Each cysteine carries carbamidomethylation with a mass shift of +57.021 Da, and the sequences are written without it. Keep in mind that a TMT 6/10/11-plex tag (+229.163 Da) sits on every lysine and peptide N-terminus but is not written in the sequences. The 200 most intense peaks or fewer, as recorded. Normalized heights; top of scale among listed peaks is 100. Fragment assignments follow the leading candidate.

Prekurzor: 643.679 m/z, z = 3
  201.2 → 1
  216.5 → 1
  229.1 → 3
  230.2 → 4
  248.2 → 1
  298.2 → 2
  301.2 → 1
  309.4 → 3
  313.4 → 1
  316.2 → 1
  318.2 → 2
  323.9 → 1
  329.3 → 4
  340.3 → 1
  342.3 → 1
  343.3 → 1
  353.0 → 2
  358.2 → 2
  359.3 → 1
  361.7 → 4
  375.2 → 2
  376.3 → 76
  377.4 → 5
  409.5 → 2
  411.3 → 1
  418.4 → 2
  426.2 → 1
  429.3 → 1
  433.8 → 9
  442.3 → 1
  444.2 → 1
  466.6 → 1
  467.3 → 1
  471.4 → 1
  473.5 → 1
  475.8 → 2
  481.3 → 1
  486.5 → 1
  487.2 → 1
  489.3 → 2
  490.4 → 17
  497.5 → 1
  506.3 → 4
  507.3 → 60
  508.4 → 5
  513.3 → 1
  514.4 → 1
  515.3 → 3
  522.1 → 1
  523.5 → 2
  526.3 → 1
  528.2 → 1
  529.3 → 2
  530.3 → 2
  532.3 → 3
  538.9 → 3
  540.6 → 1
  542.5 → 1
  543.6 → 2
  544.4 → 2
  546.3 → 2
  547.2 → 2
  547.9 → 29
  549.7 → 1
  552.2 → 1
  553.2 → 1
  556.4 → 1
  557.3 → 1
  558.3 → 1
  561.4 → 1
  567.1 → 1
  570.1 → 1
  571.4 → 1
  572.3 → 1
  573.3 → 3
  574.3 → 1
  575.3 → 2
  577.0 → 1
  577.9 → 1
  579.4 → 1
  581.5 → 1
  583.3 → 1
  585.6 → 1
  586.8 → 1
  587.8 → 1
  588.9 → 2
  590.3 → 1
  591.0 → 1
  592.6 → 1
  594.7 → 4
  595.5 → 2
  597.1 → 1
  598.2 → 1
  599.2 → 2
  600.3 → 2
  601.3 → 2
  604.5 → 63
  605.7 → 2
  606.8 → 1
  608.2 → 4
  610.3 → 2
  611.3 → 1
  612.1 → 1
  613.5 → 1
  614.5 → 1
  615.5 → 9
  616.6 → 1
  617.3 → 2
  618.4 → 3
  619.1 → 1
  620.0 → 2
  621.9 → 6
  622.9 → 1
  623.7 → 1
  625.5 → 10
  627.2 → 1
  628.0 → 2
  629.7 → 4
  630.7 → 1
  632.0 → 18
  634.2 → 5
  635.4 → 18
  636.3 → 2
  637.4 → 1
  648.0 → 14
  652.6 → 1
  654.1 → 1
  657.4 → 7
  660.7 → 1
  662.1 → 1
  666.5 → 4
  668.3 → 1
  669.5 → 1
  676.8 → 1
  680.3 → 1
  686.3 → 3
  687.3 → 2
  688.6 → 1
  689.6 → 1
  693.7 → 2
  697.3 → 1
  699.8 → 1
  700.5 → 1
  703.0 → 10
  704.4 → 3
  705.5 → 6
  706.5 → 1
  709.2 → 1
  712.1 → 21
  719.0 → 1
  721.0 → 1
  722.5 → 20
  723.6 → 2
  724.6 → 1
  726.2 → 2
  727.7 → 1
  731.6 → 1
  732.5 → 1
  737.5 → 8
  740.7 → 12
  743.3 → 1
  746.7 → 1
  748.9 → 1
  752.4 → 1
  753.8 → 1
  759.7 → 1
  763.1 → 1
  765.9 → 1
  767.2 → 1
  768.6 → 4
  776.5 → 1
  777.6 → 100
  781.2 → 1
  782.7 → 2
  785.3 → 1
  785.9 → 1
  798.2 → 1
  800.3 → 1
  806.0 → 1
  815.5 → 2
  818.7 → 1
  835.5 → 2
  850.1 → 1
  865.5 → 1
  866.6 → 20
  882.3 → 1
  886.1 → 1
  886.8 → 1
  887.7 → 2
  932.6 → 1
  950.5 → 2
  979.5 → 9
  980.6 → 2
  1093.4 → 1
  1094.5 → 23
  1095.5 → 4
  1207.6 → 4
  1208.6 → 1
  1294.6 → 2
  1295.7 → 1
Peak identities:
* 318.2 = y(3)++
* 361.7 = y(4)++
* 376.3 = y(1)
* 377.4 = y(1) isotope
* 418.4 = y(5)++
* 433.8 = b(5)++
* 475.8 = y(6)++
* 490.4 = b(6)++ or y(2)-NH3
* 506.3 = b(2)
* 507.3 = y(2)
* 508.4 = y(2) isotope
* 532.3 = y(7)++
* 538.9 = b(7)-H2O++
* 547.9 = b(7)++
* 604.5 = b(8)++
* 618.4 = y(3)-NH3
* 635.4 = y(3)
* 636.3 = y(3) isotope
* 648.0 = b(9)++
* 666.5 = b(3)
* 703.0 = b(10)-H2O++
* 705.5 = y(4)-NH3
* 706.5 = y(4)-NH3 isotope
* 712.1 = b(10)++
* 722.5 = y(4)
* 723.6 = y(4) isotope
* 737.5 = b(4)
* 777.6 = b(11)++
* 866.6 = b(5)
* 979.5 = b(6)
* 980.6 = b(6) isotope
* 1094.5 = b(7)
* 1095.5 = b(7) isotope
* 1207.6 = b(8)
* 1208.6 = b(8) isotope
Leading candidate: IYCAELDLSQMK [confident, 99%]
Modified residues: only the fixed ones
Theoretical neutral mass: 1928.0153 Da
Matched intensity: 67%
Protein: Protein PUN1 (PUN1, Q06991)
Location: 38-49
Measured neutral mass: 1928.015 Da
Order taken from the database: I1-Y2

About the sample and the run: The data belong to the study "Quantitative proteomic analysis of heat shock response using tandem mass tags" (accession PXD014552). Origin (species): Saccharomyces cerevisiae. Conditions of this sample: run type: fraction series; method: TMT 2-plex, multinotch SPS-MS3, Orbitrap Fusion; fraction: super-fraction 8. The fragment scans are low resolution (about ±0.5 m/z).